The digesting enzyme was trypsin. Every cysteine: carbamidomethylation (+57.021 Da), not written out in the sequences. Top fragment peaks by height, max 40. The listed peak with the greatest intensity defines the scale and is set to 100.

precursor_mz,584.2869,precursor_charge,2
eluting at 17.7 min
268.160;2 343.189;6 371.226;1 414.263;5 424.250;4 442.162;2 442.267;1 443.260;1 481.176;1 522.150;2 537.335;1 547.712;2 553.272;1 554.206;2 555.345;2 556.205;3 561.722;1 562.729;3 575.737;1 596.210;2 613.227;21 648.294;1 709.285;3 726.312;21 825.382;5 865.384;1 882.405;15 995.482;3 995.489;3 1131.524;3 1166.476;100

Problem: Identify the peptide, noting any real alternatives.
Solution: ATIGVIGNGDHN [0.99]

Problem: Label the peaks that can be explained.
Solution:
mz,ion
613.227,y6
726.312,y7
882.405,y9
343.189,b4
825.382,y8
424.250,b5-H2O
556.205,y5
995.489,y10
709.285,y7-NH3
555.345,b6
596.210,y6-NH3
442.162,y4
268.160,b3-H2O
371.226,internal TIGV
442.267,b5
865.384,y9-NH3
537.335,b6-H2O

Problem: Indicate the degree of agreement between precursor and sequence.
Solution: Theoretical m/z 584.2913; mass error -7.5 ppm.

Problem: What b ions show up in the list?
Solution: b4, b5 and b6.

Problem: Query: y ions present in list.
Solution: y4, y5, y6, y7, y8, y9 and y10.